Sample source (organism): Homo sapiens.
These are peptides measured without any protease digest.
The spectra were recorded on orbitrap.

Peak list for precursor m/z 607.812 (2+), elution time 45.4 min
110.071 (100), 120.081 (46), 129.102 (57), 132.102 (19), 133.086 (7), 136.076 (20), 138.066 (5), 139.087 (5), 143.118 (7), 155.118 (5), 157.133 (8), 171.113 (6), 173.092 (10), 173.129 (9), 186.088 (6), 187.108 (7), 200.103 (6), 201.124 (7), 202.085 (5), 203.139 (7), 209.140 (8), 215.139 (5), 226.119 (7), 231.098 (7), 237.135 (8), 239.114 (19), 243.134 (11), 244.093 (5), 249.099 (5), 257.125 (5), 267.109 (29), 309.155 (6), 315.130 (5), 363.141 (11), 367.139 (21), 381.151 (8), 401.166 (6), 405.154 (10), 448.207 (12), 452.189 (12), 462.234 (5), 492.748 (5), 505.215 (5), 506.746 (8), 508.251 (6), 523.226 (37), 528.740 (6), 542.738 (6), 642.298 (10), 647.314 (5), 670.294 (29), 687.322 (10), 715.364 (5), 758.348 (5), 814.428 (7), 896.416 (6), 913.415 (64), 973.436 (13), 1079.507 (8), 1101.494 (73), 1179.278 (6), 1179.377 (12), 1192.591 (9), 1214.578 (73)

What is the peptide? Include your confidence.
1. HENAAFKDVAL [99%]

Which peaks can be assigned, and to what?
ion	m/z
imm H	110.071
imm F	120.081
y1	132.102
internal VA-28	143.118
internal VA	171.113
internal NA	186.088
y2	203.139
a2	239.114
internal EN	244.093
b2-18	249.099
internal NAA	257.125
b2	267.109
internal ENA	315.130
b3-18	363.141
b3	381.151
b8-18(2+)	448.207
b4	452.189
internal AFKD	462.234
b5-18	505.215
b9(2+)	506.746
b5	523.226
a6	642.298
b6	670.294
b8	913.415